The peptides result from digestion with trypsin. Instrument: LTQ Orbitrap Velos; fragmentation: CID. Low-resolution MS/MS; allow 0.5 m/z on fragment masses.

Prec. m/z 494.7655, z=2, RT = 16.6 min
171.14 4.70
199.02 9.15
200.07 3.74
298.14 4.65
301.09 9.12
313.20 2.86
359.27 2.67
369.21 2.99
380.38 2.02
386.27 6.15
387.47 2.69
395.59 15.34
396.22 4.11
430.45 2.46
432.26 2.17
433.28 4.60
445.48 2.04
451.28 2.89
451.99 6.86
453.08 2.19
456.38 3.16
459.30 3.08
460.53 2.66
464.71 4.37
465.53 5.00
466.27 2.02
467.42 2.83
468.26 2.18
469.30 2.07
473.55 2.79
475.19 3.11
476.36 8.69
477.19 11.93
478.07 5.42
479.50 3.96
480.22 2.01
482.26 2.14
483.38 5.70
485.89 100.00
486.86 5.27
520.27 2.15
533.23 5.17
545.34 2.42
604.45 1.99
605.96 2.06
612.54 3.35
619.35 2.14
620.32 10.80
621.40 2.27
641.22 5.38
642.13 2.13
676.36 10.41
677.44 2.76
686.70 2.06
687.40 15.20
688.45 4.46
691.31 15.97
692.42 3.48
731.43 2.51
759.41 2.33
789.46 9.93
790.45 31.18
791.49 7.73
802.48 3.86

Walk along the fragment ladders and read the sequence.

The precursor appears at m/z 494.7655 with charge 2+; its neutral mass is 987.516 Da.

Starting from water plus a proton (19.018), the y series reads from the C-terminus:
y? 359.27: +340.25 = a gap (residues unknown)
y? 533.23: +173.96 = C(+71.04)
y? 620.32: +87.09 = S
y? 691.31: +70.99 = A
y? 790.45: +99.14 = V
Whole peptide (MH+) minus the last y ion: 198.07 = a gap, perhaps P + T, or V + V

b ions in order from the N-terminus, measured from a proton (1.007):
b2 199.02: +198.01 = a gap, perhaps P + T, or V + V
b3 298.14: +99.12 = V
b4 369.21: +71.07 = A
b5 456.38: +87.17 = S

From these steps alone: (198.01 Da)VASC(+71.04)(340.25 Da).

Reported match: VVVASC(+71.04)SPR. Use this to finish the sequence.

Gap 198.01 -> VV (198.137)
Gap 340.25 -> SPR (340.186)
Peptide mass: 987.517 Da (calculated).

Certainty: 0.99
Fragment matches: 171.14: a2 | 199.02: b2 | 298.14: b3 | 359.27: y3 | 369.21: b4 | 395.59: y7^2+ | 456.38: b5 | 485.89: p-H2O^2+ | 533.23: y4 | 620.32: y5 | 621.40: y5 iso1 | 691.31: y6 | 692.42: y6 iso1 | 790.45: y7 | 791.49: y7 iso1